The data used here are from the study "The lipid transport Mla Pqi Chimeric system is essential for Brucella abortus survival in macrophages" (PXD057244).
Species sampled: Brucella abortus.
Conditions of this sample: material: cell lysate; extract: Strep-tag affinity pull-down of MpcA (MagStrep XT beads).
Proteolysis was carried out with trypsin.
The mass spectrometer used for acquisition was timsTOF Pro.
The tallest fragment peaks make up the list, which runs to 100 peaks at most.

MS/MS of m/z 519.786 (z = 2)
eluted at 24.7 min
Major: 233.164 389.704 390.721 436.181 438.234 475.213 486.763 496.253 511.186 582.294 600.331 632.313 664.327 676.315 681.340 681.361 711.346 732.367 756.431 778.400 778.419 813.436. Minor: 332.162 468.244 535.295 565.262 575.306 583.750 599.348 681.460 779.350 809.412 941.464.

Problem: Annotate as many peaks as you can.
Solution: {"a2": 233.164, "y7^2+": 389.704, "y3": 438.234, "y5-NH3": 565.262, "y5": 582.294, "y6-NH3": 664.327, "y6": 681.361, "y7": 778.419}

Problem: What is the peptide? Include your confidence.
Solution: FIPVSGYQK
P(correct): 98%
Alternatives: n/a

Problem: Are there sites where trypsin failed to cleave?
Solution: Zero missed sites.

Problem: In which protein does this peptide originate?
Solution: DUF3108 domain-containing protein (BruAb1_1991, Q57AP1), residues 211 to 219.

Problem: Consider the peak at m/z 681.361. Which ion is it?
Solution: The signal at m/z 681.361 is annotated y6: the last 6 residues (VSGYQK), charge 1+.

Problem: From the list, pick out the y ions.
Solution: y3, y5, y6 and y7.